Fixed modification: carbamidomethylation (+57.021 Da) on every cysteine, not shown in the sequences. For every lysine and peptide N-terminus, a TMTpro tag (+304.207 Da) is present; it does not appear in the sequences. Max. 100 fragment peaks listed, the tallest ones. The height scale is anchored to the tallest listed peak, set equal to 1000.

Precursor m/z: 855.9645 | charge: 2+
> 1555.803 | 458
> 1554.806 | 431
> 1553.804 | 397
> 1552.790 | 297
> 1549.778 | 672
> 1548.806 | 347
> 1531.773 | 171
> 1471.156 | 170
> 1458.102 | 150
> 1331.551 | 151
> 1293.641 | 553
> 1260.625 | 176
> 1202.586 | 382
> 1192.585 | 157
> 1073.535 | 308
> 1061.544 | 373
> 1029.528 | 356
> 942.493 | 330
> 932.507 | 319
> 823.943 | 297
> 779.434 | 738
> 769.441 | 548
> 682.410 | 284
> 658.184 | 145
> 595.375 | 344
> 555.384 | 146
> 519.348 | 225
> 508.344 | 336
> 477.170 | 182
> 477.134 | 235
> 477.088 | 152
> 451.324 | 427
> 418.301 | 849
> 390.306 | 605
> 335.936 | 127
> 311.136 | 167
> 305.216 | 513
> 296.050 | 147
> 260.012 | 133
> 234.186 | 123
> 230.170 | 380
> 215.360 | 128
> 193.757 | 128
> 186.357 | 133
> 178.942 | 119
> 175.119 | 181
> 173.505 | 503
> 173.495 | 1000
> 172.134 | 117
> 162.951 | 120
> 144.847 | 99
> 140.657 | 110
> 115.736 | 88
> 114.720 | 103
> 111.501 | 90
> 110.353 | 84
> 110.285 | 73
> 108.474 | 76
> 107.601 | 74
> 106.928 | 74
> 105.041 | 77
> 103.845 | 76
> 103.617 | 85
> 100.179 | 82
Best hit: ITMEYSSSGK
Probability correct: 0.99
Molecular formula: C62[13C]14H125N13[15N]4O24S; Precursor mass error: -0.6 ppm; Matched intensity: 42%; Backbone bonds with an ion: 9 of 9; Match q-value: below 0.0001; Protein: G-rich sequence factor 1 (Grsf1, Q8C5Q4); Position in protein: 428-437; Precursor neutral mass: 1709.914 Da
Ions assigned: 305.216 (tag ion), 390.306 (a1), 418.301 (b1), 451.324 (y1), 508.344 (y2), 519.348 (b2), 595.375 (y3), 682.410 (y4), 769.441 (y5), 779.434 (b4), 932.507 (y6), 942.493 (b5), 1029.528 (b6), 1061.544 (y7), 1192.585 (y8), 1260.625 (b9), 1293.641 (y9)

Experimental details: Derived from Mus musculus. Enzyme: trypsin. MS/MS on Orbitrap Fusion, fragmentation by HCD.